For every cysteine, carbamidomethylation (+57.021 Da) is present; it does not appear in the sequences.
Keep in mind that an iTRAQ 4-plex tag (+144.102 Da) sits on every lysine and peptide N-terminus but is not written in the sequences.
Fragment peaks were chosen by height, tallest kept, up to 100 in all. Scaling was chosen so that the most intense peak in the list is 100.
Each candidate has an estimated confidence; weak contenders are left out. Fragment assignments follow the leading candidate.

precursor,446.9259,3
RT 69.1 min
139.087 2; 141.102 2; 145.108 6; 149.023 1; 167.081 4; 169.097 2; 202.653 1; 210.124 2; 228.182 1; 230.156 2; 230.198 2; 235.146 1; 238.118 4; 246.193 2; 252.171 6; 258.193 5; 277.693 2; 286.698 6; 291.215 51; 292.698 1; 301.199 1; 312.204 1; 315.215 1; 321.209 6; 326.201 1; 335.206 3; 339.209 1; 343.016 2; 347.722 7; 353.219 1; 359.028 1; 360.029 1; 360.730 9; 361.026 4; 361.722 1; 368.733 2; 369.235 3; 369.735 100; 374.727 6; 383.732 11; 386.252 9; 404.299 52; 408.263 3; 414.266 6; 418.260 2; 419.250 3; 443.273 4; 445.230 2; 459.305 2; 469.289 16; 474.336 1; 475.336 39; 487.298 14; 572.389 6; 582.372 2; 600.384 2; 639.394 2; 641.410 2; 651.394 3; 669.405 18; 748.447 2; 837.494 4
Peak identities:
291.215 y1
404.299 y2
202.653 y2++
475.336 y3
572.389 y4
286.698 y4++
258.193 b1
386.252 b2
487.298 b3
600.384 b4
641.410 y5-H3PO4
321.209 y5-H3PO4++
469.289 b3-H2O
582.372 b4-H2O
669.405 b5-H3PO4
837.494 b7-H3PO4
230.198 a1
459.305 a3
414.266 p-H3PO4+++
141.102 PA-CO internal
169.097 PA internal
145.108 tag ion
Top candidate: LQTLS(+79.97)PALK, probability 99%
Elemental formula: C52[13C]6H104N13[15N]2O18P; Precursor mass error: -0.3 ppm; Explained intensity: 55%; Bonds covered: 8 of 8; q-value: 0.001; Species: Homo sapiens; Order not shown by the fragments: none

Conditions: Taxonomy: Homo sapiens. The protein sample was treated with trypsin for digestion. Source instrument: LTQ Orbitrap Velos.